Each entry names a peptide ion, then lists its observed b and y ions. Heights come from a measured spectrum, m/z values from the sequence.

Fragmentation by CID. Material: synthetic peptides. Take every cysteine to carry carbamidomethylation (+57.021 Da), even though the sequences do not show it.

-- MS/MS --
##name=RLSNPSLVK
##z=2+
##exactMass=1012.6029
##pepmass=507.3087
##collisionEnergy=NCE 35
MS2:
768.436; 100 b7+
867.505; 89 b8+
246.181; 25 y2+
471.267; 22 b4+
655.352; 22 b6+
543.350; 11 y5+
434.256; 10 b8++
359.265; 8 y3+
429.258; 8 y8++
147.113; 7 y1+
328.180; 6 b6++
384.722; 6 b7++
357.224; 5 b3+
657.393; 5 y6+
857.509; 5 y8+
446.297; 4 y4+
284.664; 2 b5++
329.200; 2 y6++
568.320; 2 b5+
744.425; 2 y7+
270.192; 1 b2+

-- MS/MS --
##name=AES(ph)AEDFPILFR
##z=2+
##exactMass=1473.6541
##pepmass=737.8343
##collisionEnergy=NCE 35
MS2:
645.408; 100 y5+
792.477; 42 y6+
907.504; 36 y7+
435.271; 30 y3+
683.192; 24 b6+
1036.546; 22 y8+
554.295; 19 y9++
322.187; 18 y2+
830.260; 16 b7+
568.165; 13 b5+
702.316; 10 y11++
368.085; 9 b3+
1040.397; 9 b9+
548.355; 8 y4+
637.794; 8 y10++
1300.550; 8 b11+
1153.481; 7 b10+
1107.583; 5 y9+
1274.582; 5 y10+
927.313; 4 b8+
439.122; 2 b4+
454.255; 2 y7++

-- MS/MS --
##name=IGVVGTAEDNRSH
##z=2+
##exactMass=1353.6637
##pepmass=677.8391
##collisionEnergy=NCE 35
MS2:
986.429; 100 y9+
543.252; 53 y10++
828.359; 45 y7+
757.322; 37 y6+
929.407; 36 y8+
513.253; 35 y4+
628.280; 31 y5+
592.786; 30 y11++
1199.601; 29 b12+
270.181; 21 b3+
621.297; 20 y12++
1085.497; 17 y10+
493.718; 15 y9++
1112.569; 11 b11+
842.425; 10 b9+
598.356; 9 b7+
414.683; 6 y7++
369.250; 5 b4+
399.210; 5 y3+
727.398; 5 b8+
956.468; 5 b10+
243.109; 2 y2+
1184.565; 2 y11+
465.207; 1 y8++

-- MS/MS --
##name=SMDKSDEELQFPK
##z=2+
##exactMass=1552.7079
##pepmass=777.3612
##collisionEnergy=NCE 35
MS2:
1092.521; 100 y9+
668.325; 59 y11++
610.812; 53 y10++
1005.489; 41 y8+
1310.557; 40 b11+
761.419; 33 y6+
890.462; 28 y7+
632.377; 27 y5+
1163.489; 24 b10+
244.166; 22 y2+
391.234; 22 y3+
664.261; 22 b6+
549.234; 12 b5+
922.346; 12 b8+
519.293; 11 y4+
1035.430; 11 b9+
793.303; 10 b7+
733.845; 9 y12++
1335.643; 9 y11+
462.202; 8 b4+
704.308; 8 b12++
1220.616; 8 y10+
655.782; 6 b11++
334.107; 5 b3+
518.219; 4 b9++
503.248; 3 y8++
445.735; 2 y7++
461.677; 2 b8++
582.248; 1 b10++
1407.610; 1 b12+

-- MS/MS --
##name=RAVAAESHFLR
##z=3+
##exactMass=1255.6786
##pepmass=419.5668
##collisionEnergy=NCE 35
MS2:
330.185; 100 y5++
435.271; 78 y3+
598.331; 63 b6+
286.669; 42 y4++
398.251; 38 b4+
469.288; 30 b5+
685.363; 24 b7+
572.330; 22 y4+
288.203; 17 y2+
659.362; 17 y5+
411.714; 16 b8++
485.249; 11 b9++
175.119; 8 y1+
541.791; 6 b10++
550.796; 5 y10++
327.214; 4 b3+
394.706; 3 y6++
430.225; 3 y7++
515.277; 3 y9++
343.185; 2 b7++
465.743; 2 y8++
788.405; 2 y6+
299.669; 1 b6++
859.442; 1 y7+
930.479; 1 y8+

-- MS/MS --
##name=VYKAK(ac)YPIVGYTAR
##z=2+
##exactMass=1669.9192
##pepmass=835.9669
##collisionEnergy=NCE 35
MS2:
876.494; 100 y8+
1039.557; 72 y9+
795.440; 54 b6+
1280.700; 41 y11+
704.901; 36 y12++
1209.663; 34 y10+
632.377; 29 b5+
567.289; 22 y5+
786.433; 14 y13++
462.271; 12 b4+
1104.645; 12 b9+
666.357; 9 y6+
1005.577; 6 b8+
391.234; 4 b3+
779.441; 4 y7+
510.267; 3 y4+
1408.795; 3 y12+
347.204; 2 y3+
1161.667; 2 b10+
1324.730; 2 b11+
263.139; 1 b2+
640.854; 1 y11++
892.493; 1 b7+
1496.815; 1 b13+

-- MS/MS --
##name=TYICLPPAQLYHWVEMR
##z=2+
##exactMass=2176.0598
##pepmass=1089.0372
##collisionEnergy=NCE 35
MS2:
1526.757; 100 y12+
763.882; 62 y12++
900.440; 13 y14++
956.982; 13 y15++
1429.704; 11 y11+
857.409; 10 y6+
720.350; 9 y5+
1020.472; 8 y7+
820.424; 7 y13++
1133.556; 6 y8+
538.233; 5 b4+
1742.872; 5 b14+
651.317; 4 b5+
1261.615; 4 y9+
1457.725; 4 b12+
1639.841; 4 y13+
1044.518; 3 b9+
1157.602; 3 b10+
1643.804; 3 b13+
1871.915; 3 b15+
435.202; 2 y3+
534.270; 2 y4+
715.356; 2 y11++
748.370; 2 b6+
1320.666; 2 b11+
1799.872; 2 y14+
378.202; 1 b3+
916.460; 1 b8+
1332.652; 1 y10+

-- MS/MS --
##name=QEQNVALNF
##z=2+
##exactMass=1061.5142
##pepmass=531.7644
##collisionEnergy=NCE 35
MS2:
599.278; 100 b5+
464.250; 92 y4+
670.315; 78 b6+
783.400; 68 b7+
280.129; 57 y2+
393.213; 43 y3+
897.442; 33 b8+
166.086; 22 y1+
500.210; 19 b4+
386.167; 3 b3+
563.319; 3 y5+
677.362; 3 y6+

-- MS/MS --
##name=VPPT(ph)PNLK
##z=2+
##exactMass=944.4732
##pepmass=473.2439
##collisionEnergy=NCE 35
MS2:
423.710; 100 y7++
749.359; 47 y6+
197.128; 12 b2+
375.183; 8 y6++
260.197; 4 y2+
652.307; 2 y5+
686.291; 2 b6+
799.375; 2 b7+
147.113; 1 y1+
326.657; 1 y5++
846.412; 1 y7+

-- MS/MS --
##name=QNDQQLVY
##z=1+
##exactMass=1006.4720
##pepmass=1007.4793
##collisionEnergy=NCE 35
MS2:
826.405; 100 b7+
727.337; 20 b6+
486.194; 9 b4+
614.253; 9 b5+
358.136; 4 b3+
650.351; 2 y5+
522.292; 1 y4+

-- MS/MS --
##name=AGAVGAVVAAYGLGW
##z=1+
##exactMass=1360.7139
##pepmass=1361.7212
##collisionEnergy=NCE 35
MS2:
1100.610; 100 b13+
1157.631; 85 b14+
930.504; 63 b11+
987.526; 45 b12+
767.441; 30 b10+
696.404; 18 b9+
836.430; 9 y8+
625.367; 8 b8+
526.298; 6 b7+
737.362; 6 y7+
1063.557; 4 y11+
427.230; 2 b6+
595.287; 2 y5+
666.325; 2 y6+
935.499; 2 y9+
1162.625; 2 y12+
1233.663; 1 y13+

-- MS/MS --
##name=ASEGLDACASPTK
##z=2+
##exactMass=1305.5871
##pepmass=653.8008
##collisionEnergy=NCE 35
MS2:
849.377; 100 y8+
432.245; 54 y4+
345.213; 53 y3+
962.461; 45 y9+
734.350; 42 y7+
1019.483; 41 y10+
663.313; 33 y6+
574.766; 27 y11++
875.356; 25 b9+
503.282; 18 y5+
458.225; 16 b5+
573.251; 16 b6+
644.289; 14 b7+
804.319; 8 b8+
618.282; 6 y12++
1148.525; 6 y11+
1160.489; 5 b12+
248.160; 3 y2+
288.119; 2 b3+
510.245; 1 y10++